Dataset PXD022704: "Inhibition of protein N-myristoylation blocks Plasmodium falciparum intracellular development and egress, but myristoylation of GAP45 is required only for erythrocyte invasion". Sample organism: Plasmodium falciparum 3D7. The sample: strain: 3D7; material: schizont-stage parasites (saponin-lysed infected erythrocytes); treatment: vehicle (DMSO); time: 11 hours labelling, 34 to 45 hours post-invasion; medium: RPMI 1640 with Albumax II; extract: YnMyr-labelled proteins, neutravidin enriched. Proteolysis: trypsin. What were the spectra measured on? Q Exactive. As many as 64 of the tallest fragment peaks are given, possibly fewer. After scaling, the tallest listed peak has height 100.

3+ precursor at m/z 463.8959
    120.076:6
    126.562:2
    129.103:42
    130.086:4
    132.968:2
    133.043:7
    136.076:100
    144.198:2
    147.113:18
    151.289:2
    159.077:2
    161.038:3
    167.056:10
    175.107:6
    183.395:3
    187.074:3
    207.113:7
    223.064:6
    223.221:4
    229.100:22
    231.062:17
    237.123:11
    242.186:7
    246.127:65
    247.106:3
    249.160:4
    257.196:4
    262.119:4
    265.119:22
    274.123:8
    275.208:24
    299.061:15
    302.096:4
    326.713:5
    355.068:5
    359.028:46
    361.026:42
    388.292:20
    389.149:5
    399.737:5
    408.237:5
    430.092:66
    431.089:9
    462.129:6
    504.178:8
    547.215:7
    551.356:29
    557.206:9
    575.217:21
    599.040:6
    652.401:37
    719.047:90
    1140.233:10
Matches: {"C[Carbamidomethyl]LDDAYTYIKK": "99%"}
PTMs: carbamidomethylation on C1 | Bonds covered: 9 of 10 | Source protein: Alkaline phosphatase, putative (PF3D7_0912400, Q8I328) | Location: 77-87 | Observed mass: 1388.666 Da | Order not shown by the fragments: C1-L2
Fragment assignments: 147.113 [y(1)], 275.208 [y(2)], 388.292 [y(3)], 551.356 [y(4)], 652.401 [y(5)], 408.237 [y(6)++], 274.123 [b(2)], 389.149 [b(3)], 504.178 [b(4)], 575.217 [b(5)], 129.103 [y(1)-H2O], 130.086 [y(1)-NH3], 257.196 [y(2)-H2O], 557.206 [b(5)-H2O], 133.043 [a(1)], 246.127 [a(2)], 547.215 [a(5)], 159.077 [internal DA-CO], 187.074 [internal DA], 231.062 [internal DD], 237.123 [internal YT-CO], 242.186 [internal IK], 247.106 [internal YT-H2O], 265.119 [internal YT], 302.096 [internal DDA], 136.076 [imm(Y)]